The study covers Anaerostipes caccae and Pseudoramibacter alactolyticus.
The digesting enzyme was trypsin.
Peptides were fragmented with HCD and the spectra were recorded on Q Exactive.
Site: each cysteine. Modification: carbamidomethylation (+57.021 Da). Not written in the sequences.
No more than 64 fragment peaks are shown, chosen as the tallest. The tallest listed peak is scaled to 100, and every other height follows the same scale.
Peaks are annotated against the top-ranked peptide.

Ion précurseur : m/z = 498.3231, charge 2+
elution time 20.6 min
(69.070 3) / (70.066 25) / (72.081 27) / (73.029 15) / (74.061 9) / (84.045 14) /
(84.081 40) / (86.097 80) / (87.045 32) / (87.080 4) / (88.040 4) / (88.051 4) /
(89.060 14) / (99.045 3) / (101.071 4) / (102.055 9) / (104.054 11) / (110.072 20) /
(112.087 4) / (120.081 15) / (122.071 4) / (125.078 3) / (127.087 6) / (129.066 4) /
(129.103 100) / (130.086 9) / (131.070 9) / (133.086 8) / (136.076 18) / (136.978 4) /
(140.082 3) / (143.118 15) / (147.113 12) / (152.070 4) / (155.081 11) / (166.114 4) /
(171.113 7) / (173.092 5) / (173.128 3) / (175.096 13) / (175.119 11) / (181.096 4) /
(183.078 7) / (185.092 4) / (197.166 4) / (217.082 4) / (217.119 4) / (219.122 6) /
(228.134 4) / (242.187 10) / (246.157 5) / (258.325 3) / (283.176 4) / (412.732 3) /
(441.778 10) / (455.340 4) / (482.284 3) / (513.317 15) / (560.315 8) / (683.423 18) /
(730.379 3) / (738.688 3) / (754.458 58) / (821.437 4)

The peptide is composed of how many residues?
Peptide length = 10 residues.

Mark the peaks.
{"175.119": "y1 +R", "513.317": "y5", "683.423": "y7 +GI", "754.458": "y8 +A", "441.778": "y9^2+ +K", "242.187": "b2 +LK", "228.134": "internal GIG", "70.066": "imm(P)", "84.081": "imm(K-NH3)", "86.097": "imm(L/I)", "112.087": "imm(R-NH3)"}

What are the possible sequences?
LKAGIGALPR (99%)

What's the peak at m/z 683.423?
The signal at m/z 683.423 is annotated y7: the last 7 residues (GIGALPR), charge 1+.

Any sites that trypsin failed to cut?
1 in total, after K2.

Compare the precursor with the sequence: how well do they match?
Calculation gives m/z 498.3217, hence an error of +2.9 ppm.